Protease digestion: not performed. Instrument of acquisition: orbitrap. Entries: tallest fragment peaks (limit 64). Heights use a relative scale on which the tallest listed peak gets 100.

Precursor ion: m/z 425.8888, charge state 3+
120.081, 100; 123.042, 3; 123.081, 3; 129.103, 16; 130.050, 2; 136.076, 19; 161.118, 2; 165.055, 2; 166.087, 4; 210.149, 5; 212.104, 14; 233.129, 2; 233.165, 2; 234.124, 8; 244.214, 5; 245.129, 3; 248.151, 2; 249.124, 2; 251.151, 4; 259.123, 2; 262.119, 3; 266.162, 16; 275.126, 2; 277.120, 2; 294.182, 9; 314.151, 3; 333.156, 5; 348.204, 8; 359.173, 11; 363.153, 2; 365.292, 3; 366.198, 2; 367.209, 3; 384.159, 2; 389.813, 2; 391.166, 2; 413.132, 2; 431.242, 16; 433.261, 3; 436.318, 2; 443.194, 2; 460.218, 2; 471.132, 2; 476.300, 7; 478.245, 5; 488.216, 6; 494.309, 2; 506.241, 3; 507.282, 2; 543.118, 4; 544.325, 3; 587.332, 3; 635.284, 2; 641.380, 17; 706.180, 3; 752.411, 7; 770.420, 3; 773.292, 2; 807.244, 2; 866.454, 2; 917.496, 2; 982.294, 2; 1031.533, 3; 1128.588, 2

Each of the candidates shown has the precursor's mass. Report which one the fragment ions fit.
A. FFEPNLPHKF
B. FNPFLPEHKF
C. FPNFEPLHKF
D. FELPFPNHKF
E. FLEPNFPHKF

C
Per candidate, the matched b and y ions number 6 for A, 9 for B, 13 for C, 5 for D and 4 for E.

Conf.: 99%
Identified fragments:
mz,ion
166.087,y1
294.182,y2
431.242,y3
544.325,y4
641.380,y5
770.420,y6
917.496,y7
1031.533,y8
1128.588,y9
245.129,b2
359.173,b3
506.241,b4
635.284,b5
752.411,y6-H2O
478.245,a4
212.104,PN internal
234.124,NF-CO internal
249.124,FE-CO internal
251.151,LH internal
262.119,NF internal
266.162,HK internal
277.120,FE internal
348.204,PLH internal
476.300,PLHK internal
488.216,PNFE internal
120.081,imm. F